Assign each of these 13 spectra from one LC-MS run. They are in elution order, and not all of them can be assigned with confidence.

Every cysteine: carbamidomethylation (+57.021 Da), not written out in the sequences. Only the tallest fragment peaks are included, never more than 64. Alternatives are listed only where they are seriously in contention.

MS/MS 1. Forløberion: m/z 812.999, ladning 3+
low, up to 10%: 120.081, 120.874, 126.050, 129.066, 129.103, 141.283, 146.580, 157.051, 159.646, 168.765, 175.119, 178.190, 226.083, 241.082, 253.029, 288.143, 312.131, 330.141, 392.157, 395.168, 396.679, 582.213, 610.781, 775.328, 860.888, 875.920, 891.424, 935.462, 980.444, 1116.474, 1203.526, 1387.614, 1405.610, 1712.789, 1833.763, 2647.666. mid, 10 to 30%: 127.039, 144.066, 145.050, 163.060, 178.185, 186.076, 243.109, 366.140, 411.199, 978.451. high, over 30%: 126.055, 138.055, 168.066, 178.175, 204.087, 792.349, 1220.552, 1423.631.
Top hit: N[Glycan:HexNAc2Hex5]QSVPLSCCR
Confidence in the match: 90%
Other candidates: none close
Peak annotations: HexNAc fragment = 138.055 | HexNAc fragment = 144.066 | HexNAc-2H2O = 168.066 | y1 = 175.119 | HexNAc-H2O = 186.076 | HexNAc = 204.087 | b2-NH3 = 226.083 | b2 = 243.109 | b3-H2O = 312.131 | b3 = 330.141 | HexHexNAc = 366.140 | y6^2 = 396.679 | b4-H2O = 411.199 | y4 = 582.213 | Y0^2 = 610.781 | y6-NH3 = 775.328 | y6 = 792.349 | y7 = 891.424 | y8 = 978.451 | Y0 = 1220.552 | Y1 = 1423.631

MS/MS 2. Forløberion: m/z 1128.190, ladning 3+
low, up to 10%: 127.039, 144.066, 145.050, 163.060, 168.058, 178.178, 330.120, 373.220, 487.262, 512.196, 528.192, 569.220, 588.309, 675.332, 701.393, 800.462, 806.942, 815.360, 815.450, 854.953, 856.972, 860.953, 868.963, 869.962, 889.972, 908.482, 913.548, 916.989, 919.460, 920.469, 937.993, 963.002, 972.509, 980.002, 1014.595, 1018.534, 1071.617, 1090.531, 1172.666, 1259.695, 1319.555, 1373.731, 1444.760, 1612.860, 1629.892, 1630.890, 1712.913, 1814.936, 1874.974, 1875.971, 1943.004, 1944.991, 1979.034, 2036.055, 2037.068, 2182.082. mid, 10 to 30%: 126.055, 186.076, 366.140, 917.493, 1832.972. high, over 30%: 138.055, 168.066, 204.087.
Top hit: GKANSTGTLVITNPTR, glycosylated (about 1753 Da of glycan, composition uncertain)
Confidence in the match: 90%
Other candidates: none close
Peak annotations: HexNAc fragment = 138.055 | HexNAc fragment = 144.066 | HexNAc-2H2O = 168.066 | HexNAc-H2O = 186.076 | HexNAc = 204.087 | HexHexNAc = 366.140 | y3 = 373.220 | y4 = 487.262 | HexHexNAcFuc = 512.196 | Hex2HexNAc = 528.192 | y5 = 588.309 | y6 = 701.393 | y7 = 800.462 | Y0^2 = 815.450 | y8 = 913.548 | Y1^2 = 916.989 | Y1^2 M+1 = 917.493 | y9 = 1014.595 | Y2^2 = 1018.534 | y10 = 1071.617 | y11 = 1172.666 | y12 = 1259.695 | y13 = 1373.731 | y14 = 1444.760 | Y0 = 1629.892 | Y0 M+1 = 1630.890 | Y1 = 1832.972 | Y1+Fuc = 1979.034 | Y2 = 2036.055 | Y2 M+1 = 2037.068

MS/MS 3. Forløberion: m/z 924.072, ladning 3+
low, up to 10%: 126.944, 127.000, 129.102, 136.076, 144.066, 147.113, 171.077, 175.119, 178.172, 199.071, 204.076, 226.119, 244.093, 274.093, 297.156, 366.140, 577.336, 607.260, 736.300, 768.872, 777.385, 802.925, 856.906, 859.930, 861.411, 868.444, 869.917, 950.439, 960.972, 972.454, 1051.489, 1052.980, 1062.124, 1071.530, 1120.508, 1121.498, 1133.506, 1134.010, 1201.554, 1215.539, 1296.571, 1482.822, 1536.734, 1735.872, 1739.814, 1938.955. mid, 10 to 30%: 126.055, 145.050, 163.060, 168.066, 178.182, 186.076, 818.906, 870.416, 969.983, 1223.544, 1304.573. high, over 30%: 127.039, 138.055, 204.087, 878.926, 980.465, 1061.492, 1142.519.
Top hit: unassigned

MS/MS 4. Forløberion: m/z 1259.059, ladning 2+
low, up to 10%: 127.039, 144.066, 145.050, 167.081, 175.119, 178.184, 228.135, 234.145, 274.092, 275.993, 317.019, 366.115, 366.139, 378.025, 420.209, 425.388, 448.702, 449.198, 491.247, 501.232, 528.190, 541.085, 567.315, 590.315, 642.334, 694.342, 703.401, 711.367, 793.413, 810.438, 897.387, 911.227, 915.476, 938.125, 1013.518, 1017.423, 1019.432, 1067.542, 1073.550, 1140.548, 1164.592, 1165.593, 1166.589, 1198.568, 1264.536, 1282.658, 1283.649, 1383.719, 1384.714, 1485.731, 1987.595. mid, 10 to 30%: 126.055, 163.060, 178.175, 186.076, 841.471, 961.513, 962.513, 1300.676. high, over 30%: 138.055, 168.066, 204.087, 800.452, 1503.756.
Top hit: LNGTDPIVAADSK, glycosylated (about 1216 Da of glycan, composition uncertain)
Confidence in the match: 90%
Other candidates: none close
Peak annotations: HexNAc fragment = 138.055 | HexNAc fragment = 144.066 | HexNAc-2H2O = 168.066 | HexNAc-H2O = 186.076 | HexNAc = 204.087 | b2 = 228.135 | y2 = 234.145 | HexHexNAc = 366.139 | y4 = 420.209 | y5 = 491.247 | b5 = 501.232 | Hex2HexNAc = 528.190 | internal-PIVAAD = 567.315 | y6 = 590.315 | b7-NH3 = 694.342 | y7 = 703.401 | b7 = 711.367 | b8-NH3 = 793.413 | y8 = 800.452 | b8 = 810.438 | y9 = 915.476 | b11 = 1067.542 | y11 = 1073.550 | Y0 = 1300.676 | Y1 = 1503.756

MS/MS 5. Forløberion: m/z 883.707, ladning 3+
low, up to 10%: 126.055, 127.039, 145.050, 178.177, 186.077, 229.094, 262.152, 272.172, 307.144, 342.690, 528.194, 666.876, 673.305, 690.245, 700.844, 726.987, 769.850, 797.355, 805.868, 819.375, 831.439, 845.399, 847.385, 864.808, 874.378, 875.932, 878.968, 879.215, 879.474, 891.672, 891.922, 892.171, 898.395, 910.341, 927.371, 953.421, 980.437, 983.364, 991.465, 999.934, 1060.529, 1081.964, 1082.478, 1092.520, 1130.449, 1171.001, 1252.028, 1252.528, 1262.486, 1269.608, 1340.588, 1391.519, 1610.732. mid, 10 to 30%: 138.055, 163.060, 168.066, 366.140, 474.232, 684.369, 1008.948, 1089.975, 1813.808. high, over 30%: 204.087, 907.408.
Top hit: FEN[Glycan:HexNAc2Hex3Fuc1]QTCFPLPDSR
Confidence in the match: 90%
Other candidates: none close
Peak annotations: HexNAc fragment = 138.055 | HexNAc-2H2O = 168.066 | HexNAc-H2O = 186.077 | HexNAc = 204.087 | y2 = 262.152 | y6^2 = 342.690 | HexHexNAc = 366.140 | y4 = 474.232 | Hex2HexNAc = 528.194 | y6 = 684.369 | Y3^3 = 726.987 | Y0^2 = 805.868 | y7 = 831.439 | Y1^2 = 907.408 | b7-NH3 = 910.341 | b7 = 927.371 | Y1+Fuc^2 = 980.437 | y8 = 991.465 | Y2^2 = 1008.948 | Y3^2 = 1089.975 | y9 = 1092.520 | Y4^2 = 1171.001 | Y5^2 = 1252.028 | Y5^2 M+1 = 1252.528 | Y0 = 1610.732 | Y1 = 1813.808

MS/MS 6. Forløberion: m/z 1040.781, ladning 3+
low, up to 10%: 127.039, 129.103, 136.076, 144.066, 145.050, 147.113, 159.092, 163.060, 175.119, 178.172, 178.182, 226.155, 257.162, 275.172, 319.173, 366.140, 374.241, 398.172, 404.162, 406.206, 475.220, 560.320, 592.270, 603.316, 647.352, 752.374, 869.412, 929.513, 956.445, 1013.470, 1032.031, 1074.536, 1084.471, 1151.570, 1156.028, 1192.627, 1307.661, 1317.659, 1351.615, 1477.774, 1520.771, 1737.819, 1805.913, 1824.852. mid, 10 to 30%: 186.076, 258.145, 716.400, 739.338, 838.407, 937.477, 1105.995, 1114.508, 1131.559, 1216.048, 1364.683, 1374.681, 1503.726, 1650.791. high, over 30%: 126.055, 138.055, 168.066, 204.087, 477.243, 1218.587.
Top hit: none found

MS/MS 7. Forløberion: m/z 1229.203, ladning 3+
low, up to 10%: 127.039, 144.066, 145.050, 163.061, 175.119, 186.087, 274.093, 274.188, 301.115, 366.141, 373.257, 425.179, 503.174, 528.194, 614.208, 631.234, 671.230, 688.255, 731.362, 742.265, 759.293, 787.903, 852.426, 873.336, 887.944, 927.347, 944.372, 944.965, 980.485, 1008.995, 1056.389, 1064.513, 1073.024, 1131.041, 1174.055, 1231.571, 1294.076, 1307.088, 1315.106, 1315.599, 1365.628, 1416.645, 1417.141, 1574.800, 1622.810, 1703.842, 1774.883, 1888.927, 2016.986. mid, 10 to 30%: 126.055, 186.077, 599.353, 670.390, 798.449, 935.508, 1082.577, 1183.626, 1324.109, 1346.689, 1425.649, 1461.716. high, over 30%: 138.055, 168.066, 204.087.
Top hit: ANDSDQGANAEIDYTFHQAPEVVR with an N-glycan of about 1038 Da, composition not settled
Confidence in the match: 90%
Other candidates: none close
Peak annotations: HexNAc fragment = 138.055 | HexNAc fragment = 144.066 | HexNAc-2H2O = 168.066 | y1 = 175.119 | HexNAc-H2O = 186.077 | b2 = 186.087 | HexNAc = 204.087 | y2 = 274.188 | b3 = 301.115 | HexHexNAc = 366.141 | y3 = 373.257 | b5 = 503.174 | Hex2HexNAc = 528.194 | y5 = 599.353 | b6-NH3 = 614.208 | b6 = 631.234 | y6 = 670.390 | b7-NH3 = 671.230 | b7 = 688.255 | y12^2 = 731.362 | b8-NH3 = 742.265 | b8 = 759.293 | y13^2 = 787.903 | y7 = 798.449 | y14^2 = 852.426 | b9 = 873.336 | y15^2 = 887.944 | b10-NH3 = 927.347 | y8 = 935.508 | b10 = 944.372 | y16^2 = 944.965 | y17^2 = 980.485 | y18^2 = 1008.995 | b11-NH3 = 1056.389 | y19-NH3^2 = 1064.513 | y19^2 = 1073.024 | y9 = 1082.577 | y21^2 = 1174.055 | y10 = 1183.626 | y22^2 = 1231.571 | Y0^2 = 1324.109 | y11 = 1346.689 | Y1^2 = 1425.649 | y12 = 1461.716 | y13 = 1574.800 | y14 = 1703.842 | y15 = 1774.883 | y16 = 1888.927 | y18 = 2016.986

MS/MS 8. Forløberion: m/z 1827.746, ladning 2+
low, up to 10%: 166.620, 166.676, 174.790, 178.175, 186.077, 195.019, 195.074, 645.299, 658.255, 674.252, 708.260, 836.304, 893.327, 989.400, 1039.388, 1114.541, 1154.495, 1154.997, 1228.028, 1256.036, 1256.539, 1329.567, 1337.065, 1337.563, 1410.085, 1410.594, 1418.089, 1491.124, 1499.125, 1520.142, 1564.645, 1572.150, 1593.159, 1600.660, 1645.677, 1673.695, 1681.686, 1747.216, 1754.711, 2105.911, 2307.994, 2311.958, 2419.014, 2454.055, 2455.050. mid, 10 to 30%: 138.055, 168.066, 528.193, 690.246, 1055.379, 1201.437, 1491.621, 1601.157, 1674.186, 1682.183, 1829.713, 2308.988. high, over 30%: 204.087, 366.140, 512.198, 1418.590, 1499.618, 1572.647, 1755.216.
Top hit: not identified

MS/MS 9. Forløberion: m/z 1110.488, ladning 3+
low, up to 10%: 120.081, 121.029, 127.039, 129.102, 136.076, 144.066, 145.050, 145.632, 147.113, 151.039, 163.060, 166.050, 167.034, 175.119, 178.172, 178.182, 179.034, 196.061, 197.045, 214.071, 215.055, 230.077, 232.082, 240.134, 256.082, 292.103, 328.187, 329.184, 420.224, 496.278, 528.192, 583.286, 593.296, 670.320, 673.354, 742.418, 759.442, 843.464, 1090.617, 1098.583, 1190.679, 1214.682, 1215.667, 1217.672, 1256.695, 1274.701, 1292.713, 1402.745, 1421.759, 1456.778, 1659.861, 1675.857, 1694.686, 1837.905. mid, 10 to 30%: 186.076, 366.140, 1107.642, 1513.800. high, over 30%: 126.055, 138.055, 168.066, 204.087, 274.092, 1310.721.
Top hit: VLTLAN[Glycan:HexNAc4Hex6Fuc1NeuAc1]FTTK
Confidence in the match: 90%
Other candidates: none close
Peak annotations: immonium F = 120.081 | y1-H2O = 129.102 | HexNAc fragment = 138.055 | HexNAc fragment = 144.066 | y1 = 147.113 | HexNAc-2H2O = 168.066 | HexNAc-H2O = 186.076 | HexNAc = 204.087 | NeuAc-H2O = 274.092 | NeuAc = 292.103 | HexHexNAc = 366.140 | y4 = 496.278 | Hex2HexNAc = 528.192 | y5-NH3 = 593.296 | b7-NH3 = 742.418 | b7 = 759.442 | b8-NH3 = 843.464 | Y0 = 1107.642 | Y1 = 1310.721 | Y1+Fuc = 1456.778 | Y2 = 1513.800 | Y2+Fuc = 1659.861 | Y3 = 1675.857 | Y4 = 1837.905

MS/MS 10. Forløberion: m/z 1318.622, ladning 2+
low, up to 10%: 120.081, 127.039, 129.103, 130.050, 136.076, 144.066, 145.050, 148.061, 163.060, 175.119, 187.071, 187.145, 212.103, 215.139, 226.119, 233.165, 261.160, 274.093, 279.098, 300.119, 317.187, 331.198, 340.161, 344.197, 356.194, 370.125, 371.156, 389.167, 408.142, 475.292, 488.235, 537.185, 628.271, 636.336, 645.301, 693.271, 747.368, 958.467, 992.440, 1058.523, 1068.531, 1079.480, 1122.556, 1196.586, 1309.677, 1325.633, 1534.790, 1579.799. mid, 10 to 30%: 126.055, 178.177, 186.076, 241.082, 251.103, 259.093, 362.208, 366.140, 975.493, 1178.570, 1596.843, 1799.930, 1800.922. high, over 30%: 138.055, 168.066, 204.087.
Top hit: TLFLFPNQTGFPSK with an N-glycan of about 1038 Da, composition not settled, taking the precursor as the M+1 isotope peak
Confidence in the match: 90%
Other candidates: none close
Peak annotations: immonium F = 120.081 | y1-H2O = 129.103 | HexNAc fragment = 138.055 | HexNAc fragment = 144.066 | HexNAc-2H2O = 168.066 | HexNAc-H2O = 186.076 | a2 = 187.145 | HexNAc = 204.087 | internal-PN = 212.103 | b2 = 215.139 | internal-LF-CO = 233.165 | internal-LF = 261.160 | y3 = 331.198 | internal-PNQ = 340.161 | b3-H2O = 344.197 | b3 = 362.208 | HexHexNAc = 366.140 | b4 = 475.292 | y6 = 636.336 | internal-PNQTGF = 645.301 | y7-NH3 = 747.368 | y9-NH3 = 958.467 | y9 = 975.493 | y10 = 1122.556 | Y0 = 1596.843 | Y1 = 1799.930 | Y1 M+1 = 1800.922

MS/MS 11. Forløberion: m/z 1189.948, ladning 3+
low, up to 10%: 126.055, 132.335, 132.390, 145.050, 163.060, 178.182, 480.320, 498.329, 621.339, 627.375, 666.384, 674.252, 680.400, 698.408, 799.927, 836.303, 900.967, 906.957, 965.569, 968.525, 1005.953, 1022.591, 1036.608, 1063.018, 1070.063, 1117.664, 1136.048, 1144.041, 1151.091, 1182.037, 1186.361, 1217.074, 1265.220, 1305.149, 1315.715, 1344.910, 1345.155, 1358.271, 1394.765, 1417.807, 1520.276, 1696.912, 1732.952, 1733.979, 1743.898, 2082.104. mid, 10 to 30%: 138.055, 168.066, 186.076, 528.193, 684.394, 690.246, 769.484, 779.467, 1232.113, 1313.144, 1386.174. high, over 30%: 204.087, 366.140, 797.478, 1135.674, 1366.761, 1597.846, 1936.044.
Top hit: ALVTLEGIPAAVPGQPAELQLNVTK with an N-glycan of about 1038 Da, composition not settled
Confidence in the match: 90%
Other candidates: none close
Peak annotations: HexNAc fragment = 138.055 | HexNAc-2H2O = 168.066 | HexNAc-H2O = 186.076 | HexNAc = 204.087 | HexHexNAc = 366.140 | b5-H2O = 480.320 | b5 = 498.329 | Hex2HexNAc = 528.193 | b6 = 627.375 | b7-H2O = 666.384 | b7 = 684.394 | a8 = 769.484 | b8-H2O = 779.467 | b8 = 797.478 | b10 = 965.569 | b11 = 1036.608 | b12-H2O = 1117.664 | b12 = 1135.674 | Y0^2 = 1265.220 | Y1^2 = 1366.761 | y13 = 1394.765 | b15 = 1417.807 | y17 = 1732.952

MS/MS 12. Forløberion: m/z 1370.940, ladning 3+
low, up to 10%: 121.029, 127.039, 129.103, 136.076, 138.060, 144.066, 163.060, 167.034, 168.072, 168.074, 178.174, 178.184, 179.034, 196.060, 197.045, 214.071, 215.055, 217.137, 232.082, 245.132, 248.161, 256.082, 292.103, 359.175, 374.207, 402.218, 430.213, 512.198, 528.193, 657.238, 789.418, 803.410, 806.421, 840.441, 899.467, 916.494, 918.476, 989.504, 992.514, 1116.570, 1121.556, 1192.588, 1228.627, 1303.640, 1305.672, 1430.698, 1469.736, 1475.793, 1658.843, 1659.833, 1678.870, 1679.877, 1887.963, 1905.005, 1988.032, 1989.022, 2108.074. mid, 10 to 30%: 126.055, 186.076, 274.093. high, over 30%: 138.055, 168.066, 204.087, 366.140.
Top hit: LMNAPLYLAEWQNITK, glycosylated (about 2206 Da of glycan, composition uncertain)
Confidence in the match: 90%
Other candidates: none close
Peak annotations: y1-H2O = 129.103 | immonium Y = 136.076 | HexNAc fragment = 138.055 | HexNAc fragment = 144.066 | HexNAc-2H2O = 168.066 | HexNAc-H2O = 186.076 | HexNAc = 204.087 | a2 = 217.137 | b2 = 245.132 | y2 = 248.161 | NeuAc-H2O = 274.093 | NeuAc = 292.103 | b3 = 359.175 | HexHexNAc = 366.140 | internal-PLY = 374.207 | a4 = 402.218 | b4 = 430.213 | HexHexNAcFuc = 512.198 | Hex2HexNAc = 528.193 | HexHexNAcNeuAc = 657.238 | y6 = 789.418 | b7 = 803.410 | b8-NH3 = 899.467 | b8 = 916.494 | y7 = 918.476 | y8 = 989.504 | b10 = 1116.570 | b12 = 1430.698 | y12 = 1475.793 | Y0 = 1905.005 | Y1 = 2108.074

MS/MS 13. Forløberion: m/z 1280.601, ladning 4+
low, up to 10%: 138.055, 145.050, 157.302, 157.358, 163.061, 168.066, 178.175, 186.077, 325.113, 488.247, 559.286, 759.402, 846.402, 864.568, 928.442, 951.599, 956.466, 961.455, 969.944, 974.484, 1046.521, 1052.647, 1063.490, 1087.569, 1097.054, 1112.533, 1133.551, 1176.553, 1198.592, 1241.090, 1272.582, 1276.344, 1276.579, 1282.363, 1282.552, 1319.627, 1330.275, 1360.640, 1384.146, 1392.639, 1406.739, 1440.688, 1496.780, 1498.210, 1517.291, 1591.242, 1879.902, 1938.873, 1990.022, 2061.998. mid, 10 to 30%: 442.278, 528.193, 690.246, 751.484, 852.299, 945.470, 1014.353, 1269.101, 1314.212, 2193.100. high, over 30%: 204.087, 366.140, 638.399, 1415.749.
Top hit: SVSVAAGDSTVLNCTLTSLLPVGPIR with an N-glycan of about 2491 Da, composition not settled, taking the precursor as the M+1 isotope peak
Confidence in the match: 90%
Other candidates: none close
Peak annotations: HexNAc fragment = 138.055 | HexNAc-2H2O = 168.066 | HexNAc-H2O = 186.077 | HexNAc = 204.087 | HexHexNAc = 366.140 | y4 = 442.278 | Hex2HexNAc = 528.193 | y6 = 638.399 | y7 = 751.484 | y8 = 864.568 | y9 = 951.599 | b11-H2O = 956.466 | b11 = 974.484 | y10 = 1052.647 | b12 = 1087.569 | Y0^2 = 1314.212 | Y1^2 = 1415.749 | Y2^2 = 1517.291 | b20 = 1990.022

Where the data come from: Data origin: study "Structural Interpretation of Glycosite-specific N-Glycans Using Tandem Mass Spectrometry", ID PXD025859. Recorded for this sample: organism: Mus musculus; material: brain; treatment: hexosaminidase. The peptides result from digestion with trypsin. Spectra were acquired by HCD fragmentation; the instrument was Orbitrap Fusion Lumos.